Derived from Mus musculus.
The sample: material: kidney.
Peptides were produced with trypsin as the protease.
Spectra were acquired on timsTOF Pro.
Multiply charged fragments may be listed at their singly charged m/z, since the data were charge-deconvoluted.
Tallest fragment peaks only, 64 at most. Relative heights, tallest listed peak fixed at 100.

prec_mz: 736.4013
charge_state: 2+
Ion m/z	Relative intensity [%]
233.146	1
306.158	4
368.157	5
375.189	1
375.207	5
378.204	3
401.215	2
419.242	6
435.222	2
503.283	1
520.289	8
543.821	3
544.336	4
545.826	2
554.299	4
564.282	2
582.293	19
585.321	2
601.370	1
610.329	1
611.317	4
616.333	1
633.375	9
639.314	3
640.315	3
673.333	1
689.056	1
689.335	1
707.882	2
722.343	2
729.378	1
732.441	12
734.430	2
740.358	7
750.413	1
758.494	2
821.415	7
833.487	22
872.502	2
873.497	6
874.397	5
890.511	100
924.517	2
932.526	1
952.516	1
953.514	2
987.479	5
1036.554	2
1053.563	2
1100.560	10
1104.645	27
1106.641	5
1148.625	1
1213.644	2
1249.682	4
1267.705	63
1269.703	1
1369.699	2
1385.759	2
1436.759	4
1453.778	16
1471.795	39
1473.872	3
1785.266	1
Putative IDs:
#1 GFYK(hib)GTVLTLMR, 0.90
Theoretical neutral mass: 1470.7905 Da | Mass error: -1.6 ppm | Explained intensity: 78% | Cleavages seen: 10 of 11 | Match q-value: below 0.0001 | Protein: Mitochondrial carnitine/acylcarnitine carrier protein (Slc25a20, Q9Z2Z6) | Location: 167-178 | Taxon: Mus musculus | Measured neutral mass: 1470.788 Da
Assignments:
306.158 → y2
368.157 → b3
378.204 → internal YK(hib)
419.242 → y3
435.222 → internal YK(hib)G
520.289 → y4
543.821 → y9-H2O²⁺
554.299 → a4
564.282 → b4-H2O
582.293 → b4
611.317 → a5
633.375 → y5
639.314 → b5
707.882 → y11²⁺
722.343 → b6-H2O
732.441 → y6
740.358 → b6
821.415 → b7-H2O
833.487 → y7
872.502 → y8-H2O
890.511 → y8
924.517 → a8
952.516 → b8
1053.563 → b9
1104.645 → y9
1148.625 → b10-H2O
1249.682 → y10-H2O
1267.705 → y10
1471.795 → prec